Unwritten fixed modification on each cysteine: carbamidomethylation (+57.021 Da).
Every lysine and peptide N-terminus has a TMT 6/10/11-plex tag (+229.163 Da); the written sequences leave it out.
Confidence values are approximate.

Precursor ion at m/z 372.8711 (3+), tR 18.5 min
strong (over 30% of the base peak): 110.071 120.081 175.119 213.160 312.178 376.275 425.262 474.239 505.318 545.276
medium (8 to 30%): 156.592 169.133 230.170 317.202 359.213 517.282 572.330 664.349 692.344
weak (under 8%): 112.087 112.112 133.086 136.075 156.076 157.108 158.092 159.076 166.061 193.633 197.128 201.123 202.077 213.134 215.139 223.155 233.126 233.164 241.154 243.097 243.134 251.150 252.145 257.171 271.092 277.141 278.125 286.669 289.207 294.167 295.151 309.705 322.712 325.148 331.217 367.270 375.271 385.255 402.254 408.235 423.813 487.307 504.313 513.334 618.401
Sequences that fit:
  EDAFIHR (prob. 99%)
Mods: only the fixed ones
Calculated mass: 1115.5926 Da
Precursor mass error: -1.1 ppm
Bonds covered: 6 of 6
Observed mass: 1115.591 Da
Order not fixed by the main ion series: none
Ion assignments: F immonium = 120.081 | b2 = 474.239 | b3 = 545.276 | y2 = 312.178 | y1 = 175.119 | y3 = 425.262 | H immonium = 110.071 | whole tag = 230.170 | b4 = 692.344 | a4 = 664.349 | a3 = 517.282 | b1 = 359.213 | y4 = 572.330 | y2(2+) = 156.592 | internal IH = 251.150 | y2-NH3 = 295.151 | y2-H2O = 294.167 | y3(2+) = 213.134 | y4(2+) = 286.669 | internal IH-CO = 223.155 | y1-NH3 = 158.092 | y3-NH3 = 408.235 | y1-H2O = 157.108 | a1 = 331.217 | R-NH3 immonium = 112.087

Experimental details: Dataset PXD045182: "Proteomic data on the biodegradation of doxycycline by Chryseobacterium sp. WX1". Biological source: Chryseobacterium sp. P567. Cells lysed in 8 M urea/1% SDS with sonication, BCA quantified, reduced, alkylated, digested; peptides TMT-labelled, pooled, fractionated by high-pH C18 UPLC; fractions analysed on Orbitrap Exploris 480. Sample details: strain: WX1; material: cells; time: 24 h; medium: doxycycline degradation medium. Enzyme: trypsin. Data were collected with HCD fragmentation on Orbitrap Exploris 480.